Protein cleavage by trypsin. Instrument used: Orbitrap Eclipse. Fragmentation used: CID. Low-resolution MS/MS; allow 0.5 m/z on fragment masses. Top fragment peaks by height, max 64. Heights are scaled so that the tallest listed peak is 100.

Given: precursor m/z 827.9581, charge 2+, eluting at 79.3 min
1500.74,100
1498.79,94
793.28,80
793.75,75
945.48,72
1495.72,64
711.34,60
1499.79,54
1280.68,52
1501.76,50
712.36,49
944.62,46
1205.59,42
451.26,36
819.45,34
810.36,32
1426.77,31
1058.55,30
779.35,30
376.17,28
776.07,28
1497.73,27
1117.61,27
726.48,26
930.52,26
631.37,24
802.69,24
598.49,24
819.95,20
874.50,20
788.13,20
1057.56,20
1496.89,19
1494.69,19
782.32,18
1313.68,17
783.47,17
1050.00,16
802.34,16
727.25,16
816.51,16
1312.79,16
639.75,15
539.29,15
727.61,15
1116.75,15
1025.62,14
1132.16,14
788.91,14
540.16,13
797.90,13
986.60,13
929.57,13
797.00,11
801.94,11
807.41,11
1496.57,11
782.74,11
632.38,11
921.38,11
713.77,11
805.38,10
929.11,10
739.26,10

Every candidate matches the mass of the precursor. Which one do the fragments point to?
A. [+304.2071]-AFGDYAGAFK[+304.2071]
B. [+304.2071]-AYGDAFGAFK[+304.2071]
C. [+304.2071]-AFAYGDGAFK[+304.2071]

B

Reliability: 99%
Interpreted peaks: 711.34 is b4, 944.62 is y6, 451.26 is y1, 376.17 is b1, 726.48 is y4, 598.49 is y2, 1057.56 is b8, 782.32 is b5, 539.29 is b2, 986.60 is b7, 929.57 is b6